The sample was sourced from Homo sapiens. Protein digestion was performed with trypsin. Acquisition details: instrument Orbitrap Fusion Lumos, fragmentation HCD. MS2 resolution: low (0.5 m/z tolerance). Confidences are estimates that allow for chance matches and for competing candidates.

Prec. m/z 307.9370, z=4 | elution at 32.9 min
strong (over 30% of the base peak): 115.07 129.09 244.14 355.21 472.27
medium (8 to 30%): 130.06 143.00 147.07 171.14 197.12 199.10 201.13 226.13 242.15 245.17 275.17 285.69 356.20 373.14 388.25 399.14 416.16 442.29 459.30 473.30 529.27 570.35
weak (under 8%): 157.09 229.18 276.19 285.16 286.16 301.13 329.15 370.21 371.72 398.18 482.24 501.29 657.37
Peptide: KVGENEIIAKK
Certainty: highly likely, 95%
Other candidates: n/a
Theoretical neutral mass: 1227.7187 Da
Precursor error: +0.2 ppm
Share of listed intensity explained: 30%
Bonds covered: 6 of 10
Protein: U6 snRNA (guanine-N(2))-methyltransferase THUMPD2 (THUMPD2, Q9BTF0)
Protein's organism: Homo sapiens
Marked peaks: 115.07: b2++ | 129.09: y1-H2O | 143.00: b3++ | 147.07: y1 | 275.17: y2 | 285.16: b3 | 442.29: b8++ or y4-NH3 | 459.30: y4 | 501.29: y9++ | 657.37: b6